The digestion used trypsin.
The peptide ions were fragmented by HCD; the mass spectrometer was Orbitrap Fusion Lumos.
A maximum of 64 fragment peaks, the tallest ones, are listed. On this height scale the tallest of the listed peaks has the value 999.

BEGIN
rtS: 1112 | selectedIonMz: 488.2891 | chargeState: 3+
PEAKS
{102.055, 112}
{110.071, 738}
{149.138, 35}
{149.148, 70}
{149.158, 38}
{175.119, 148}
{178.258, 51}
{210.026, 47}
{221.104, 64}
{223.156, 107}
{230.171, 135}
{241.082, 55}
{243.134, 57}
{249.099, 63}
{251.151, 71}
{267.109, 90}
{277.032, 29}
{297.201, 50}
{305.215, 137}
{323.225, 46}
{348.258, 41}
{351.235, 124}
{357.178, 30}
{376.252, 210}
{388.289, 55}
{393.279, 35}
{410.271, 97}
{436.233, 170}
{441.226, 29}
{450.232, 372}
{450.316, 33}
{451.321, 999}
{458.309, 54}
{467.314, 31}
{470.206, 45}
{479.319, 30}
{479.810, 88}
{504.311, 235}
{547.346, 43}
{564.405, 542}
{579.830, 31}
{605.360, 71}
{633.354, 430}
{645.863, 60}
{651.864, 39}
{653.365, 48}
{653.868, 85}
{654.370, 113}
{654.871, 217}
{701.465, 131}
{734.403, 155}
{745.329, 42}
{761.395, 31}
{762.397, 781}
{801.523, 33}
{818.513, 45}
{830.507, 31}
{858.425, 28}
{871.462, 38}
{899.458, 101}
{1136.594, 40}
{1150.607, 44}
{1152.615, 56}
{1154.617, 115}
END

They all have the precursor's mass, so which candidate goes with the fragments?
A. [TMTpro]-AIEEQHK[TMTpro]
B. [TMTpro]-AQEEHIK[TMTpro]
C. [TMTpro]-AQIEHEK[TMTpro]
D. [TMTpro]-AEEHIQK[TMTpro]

Answer: B, [TMTpro]-AQEEHIK[TMTpro]. Totals of matched b and y ions: 2 for A, 11 for B, 3 for C and 2 for D.

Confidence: high, 99%
Fragment assignments: 102.055 is Imm-E; 110.071 is Imm-H; 223.156 is HI-CO internal; 249.099 is EH-H2O internal; 251.151 is HI internal; 267.109 is EH internal; 305.215 is tag ion; 348.258 is a1; 351.235 is y3^2+; 376.252 is b1; 441.226 is b5-H2O^2+; 450.232 is b5^2+; 451.321 is y1; 504.311 is b2; 564.405 is y2; 605.360 is a3; 633.354 is b3; 701.465 is y3; 734.403 is a4; 762.397 is b4; 830.507 is y4; 871.462 is a5; 899.458 is b5